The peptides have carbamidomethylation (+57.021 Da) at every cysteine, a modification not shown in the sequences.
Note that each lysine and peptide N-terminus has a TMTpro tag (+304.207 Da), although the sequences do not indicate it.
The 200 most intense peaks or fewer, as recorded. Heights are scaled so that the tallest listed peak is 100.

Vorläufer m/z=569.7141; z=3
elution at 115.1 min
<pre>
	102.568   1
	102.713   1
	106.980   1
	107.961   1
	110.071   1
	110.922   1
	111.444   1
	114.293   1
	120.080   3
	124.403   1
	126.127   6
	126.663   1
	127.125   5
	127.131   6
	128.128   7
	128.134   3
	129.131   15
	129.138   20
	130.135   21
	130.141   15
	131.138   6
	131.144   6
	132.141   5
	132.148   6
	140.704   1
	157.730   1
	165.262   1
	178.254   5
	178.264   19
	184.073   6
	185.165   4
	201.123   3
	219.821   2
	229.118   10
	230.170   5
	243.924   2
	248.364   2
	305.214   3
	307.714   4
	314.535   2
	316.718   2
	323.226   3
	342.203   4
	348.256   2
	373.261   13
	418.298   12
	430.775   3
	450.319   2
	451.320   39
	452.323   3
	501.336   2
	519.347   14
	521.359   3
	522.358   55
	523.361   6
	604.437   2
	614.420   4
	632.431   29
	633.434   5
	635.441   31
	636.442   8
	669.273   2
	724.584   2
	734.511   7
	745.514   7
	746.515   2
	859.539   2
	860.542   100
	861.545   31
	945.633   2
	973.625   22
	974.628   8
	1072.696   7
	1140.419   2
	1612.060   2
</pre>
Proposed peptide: ITLLDIVIAK (confidence 99%)
PTMs: only the fixed ones
Elemental formula: C68[13C]14H145N13[15N]4O20
Mass error: +0.1 ppm
Explained intensity: 83%
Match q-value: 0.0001
Protein's organism: Mus musculus
Observed mass: 1706.120 Da
Order not shown by the fragments: none
Marked peaks: reporter 126.127 | reporter 127.125 | reporter 127.131 | reporter 128.128 | reporter 128.134 | reporter 129.131 | reporter 129.138 | reporter 130.135 | reporter 130.141 | reporter 131.138 | reporter 131.144 | reporter 132.141 | reporter 132.148 | int. LD-28 201.123 | int. LD 229.118 | whole tag 305.214 | int. LLD 342.203 | b1 418.298 | y1 451.320 | y1 iso1 452.323 | b2-18 501.336 | b2 519.347 | y2 522.358 | y2 iso1 523.361 | a3 604.437 | b3-18 614.420 | b3 632.431 | b3 iso1 633.434 | y3 635.441 | y3 iso1 636.442 | y4 734.511 | b4 745.514 | b4 iso1 746.515 | b5 860.542 | b5 iso1 861.545 | a6 945.633 | b6 973.625 | b6 iso1 974.628 | b7 1072.696

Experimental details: Organism(s): Mus musculus. Experimental condition: material: heart. The proteins underwent trypsin digestion. Mass spectrometer: Orbitrap Fusion Lumos. Fragmentation method: HCD.